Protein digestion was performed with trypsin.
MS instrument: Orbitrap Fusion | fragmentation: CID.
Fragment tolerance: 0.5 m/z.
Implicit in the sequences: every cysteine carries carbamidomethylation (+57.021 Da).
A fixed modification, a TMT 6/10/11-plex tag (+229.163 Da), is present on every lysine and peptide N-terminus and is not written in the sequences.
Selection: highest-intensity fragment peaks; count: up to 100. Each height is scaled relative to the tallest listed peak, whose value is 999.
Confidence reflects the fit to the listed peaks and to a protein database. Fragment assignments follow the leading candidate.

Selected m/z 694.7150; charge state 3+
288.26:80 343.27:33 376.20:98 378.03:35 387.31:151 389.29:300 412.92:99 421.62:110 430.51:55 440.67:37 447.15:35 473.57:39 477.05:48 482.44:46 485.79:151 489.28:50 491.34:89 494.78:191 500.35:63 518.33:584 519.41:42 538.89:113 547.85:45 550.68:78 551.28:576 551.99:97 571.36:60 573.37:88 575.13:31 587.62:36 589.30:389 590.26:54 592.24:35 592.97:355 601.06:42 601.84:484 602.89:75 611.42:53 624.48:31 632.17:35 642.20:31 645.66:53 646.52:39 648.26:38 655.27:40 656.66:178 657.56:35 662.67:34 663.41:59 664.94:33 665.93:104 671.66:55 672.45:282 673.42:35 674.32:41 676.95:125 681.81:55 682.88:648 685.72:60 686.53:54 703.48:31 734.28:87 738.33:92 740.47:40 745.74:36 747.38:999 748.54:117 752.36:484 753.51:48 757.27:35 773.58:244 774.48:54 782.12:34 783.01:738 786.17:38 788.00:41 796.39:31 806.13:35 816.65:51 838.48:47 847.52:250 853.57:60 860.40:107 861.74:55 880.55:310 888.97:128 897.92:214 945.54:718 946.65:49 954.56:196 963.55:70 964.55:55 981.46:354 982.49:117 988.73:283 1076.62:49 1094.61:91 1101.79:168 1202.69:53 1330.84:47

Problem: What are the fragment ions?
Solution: [(288.26, "y2"), (389.29, "y3"), (518.33, "y4"), (589.30, "y5"), (752.36, "y6"), (880.55, "y7"), (981.46, "y8"), (491.34, "y8^2"), (1094.61, "y9"), (547.85, "y9^2"), (343.27, "b1"), (573.37, "b3"), (672.45, "b4"), (773.58, "b5"), (387.31, "b5^2"), (860.40, "b6"), (988.73, "b7"), (494.78, "b7^2"), (1101.79, "b8"), (551.28, "b8^2"), (1202.69, "b9"), (601.84, "b9^2"), (1330.84, "b10"), (665.93, "b10^2"), (747.38, "b11^2"), (783.01, "b12^2"), (847.52, "b13^2"), (897.92, "b14^2"), (954.56, "b15^2"), (500.35, "y4-18"), (571.36, "y5-18"), (734.28, "y6-18"), (538.89, "y9-18^2"), (592.97, "b9-18^2"), (888.97, "b14-18^2"), (945.54, "b15-18^2"), (519.41, "y4 M+1"), (590.26, "y5 M+1"), (673.42, "b4 M+1"), (753.51, "y6 M+1"), (774.48, "b5 M+1"), (982.49, "y8 M+1")]

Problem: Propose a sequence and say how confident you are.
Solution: ITEVTSQLTQYAETIR
Probability: 99%

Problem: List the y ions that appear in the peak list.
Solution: y2, y3, y4, y5, y6, y7, y8 and y9.

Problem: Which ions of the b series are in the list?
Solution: b1, b3, b4, b5, b6, b7, b8, b9, b10, b11, b12, b13, b14 and b15.

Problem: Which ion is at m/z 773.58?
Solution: Peak m/z 773.58 -> b5: the first 5 residues (ITEVT), charge 1+.